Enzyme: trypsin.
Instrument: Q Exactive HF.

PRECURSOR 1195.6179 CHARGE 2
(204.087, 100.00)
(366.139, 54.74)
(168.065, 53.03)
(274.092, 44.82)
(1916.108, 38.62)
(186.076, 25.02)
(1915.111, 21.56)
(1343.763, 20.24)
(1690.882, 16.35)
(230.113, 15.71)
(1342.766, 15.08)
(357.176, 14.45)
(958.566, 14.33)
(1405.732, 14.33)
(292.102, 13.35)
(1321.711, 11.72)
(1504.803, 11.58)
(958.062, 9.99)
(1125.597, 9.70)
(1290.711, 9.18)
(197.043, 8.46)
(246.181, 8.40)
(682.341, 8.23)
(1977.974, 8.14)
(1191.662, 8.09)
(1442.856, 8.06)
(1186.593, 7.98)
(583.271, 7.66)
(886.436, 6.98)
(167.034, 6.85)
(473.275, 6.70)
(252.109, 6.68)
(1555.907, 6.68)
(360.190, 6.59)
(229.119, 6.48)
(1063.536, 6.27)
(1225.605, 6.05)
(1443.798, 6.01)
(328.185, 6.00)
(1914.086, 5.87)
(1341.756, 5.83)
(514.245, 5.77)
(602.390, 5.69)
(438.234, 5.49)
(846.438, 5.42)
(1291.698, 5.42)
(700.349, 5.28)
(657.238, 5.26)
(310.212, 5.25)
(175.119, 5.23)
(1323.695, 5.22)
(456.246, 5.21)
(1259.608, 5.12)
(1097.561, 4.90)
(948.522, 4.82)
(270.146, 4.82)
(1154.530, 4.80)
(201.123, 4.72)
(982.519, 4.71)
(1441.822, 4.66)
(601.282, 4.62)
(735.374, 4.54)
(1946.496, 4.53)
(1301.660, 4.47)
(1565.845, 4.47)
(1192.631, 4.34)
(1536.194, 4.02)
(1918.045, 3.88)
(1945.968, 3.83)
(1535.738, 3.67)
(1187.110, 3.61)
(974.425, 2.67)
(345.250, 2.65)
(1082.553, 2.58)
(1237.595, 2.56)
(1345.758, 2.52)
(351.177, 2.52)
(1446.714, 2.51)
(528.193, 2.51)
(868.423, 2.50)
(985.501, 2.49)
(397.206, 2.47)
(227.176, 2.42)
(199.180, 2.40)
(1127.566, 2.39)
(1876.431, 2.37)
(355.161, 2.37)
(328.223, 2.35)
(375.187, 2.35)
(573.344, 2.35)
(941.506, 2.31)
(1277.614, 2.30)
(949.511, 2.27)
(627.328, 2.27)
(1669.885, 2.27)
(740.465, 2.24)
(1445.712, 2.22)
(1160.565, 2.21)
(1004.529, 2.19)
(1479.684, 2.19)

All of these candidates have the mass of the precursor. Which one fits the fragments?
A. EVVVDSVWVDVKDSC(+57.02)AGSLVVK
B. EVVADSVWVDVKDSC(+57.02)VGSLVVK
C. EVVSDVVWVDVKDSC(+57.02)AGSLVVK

The answer is EVVADSVWVDVKDSC(+57.02)VGSLVVK, option B. Matched b and y fragment ions: 5 for A, 16 for B and 5 for C.

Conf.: secure, 99%
Peak identities: 246.18 y2; 345.25 y3; 602.39 y6; 948.52 y9; 1063.54 y10; 1290.71 y12; 1405.73 y13; 1504.80 y14; 1690.88 y15; 229.12 b2; 328.19 b3; 514.25 b5; 601.28 b6; 700.35 b7; 886.44 b8; 985.50 b9; 328.22 y3-NH3; 583.27 b6-H2O; 682.34 b7-H2O; 868.42 b8-H2O; 201.12 a2; 1186.59 prec-H2O++; 1187.11 prec-NH3++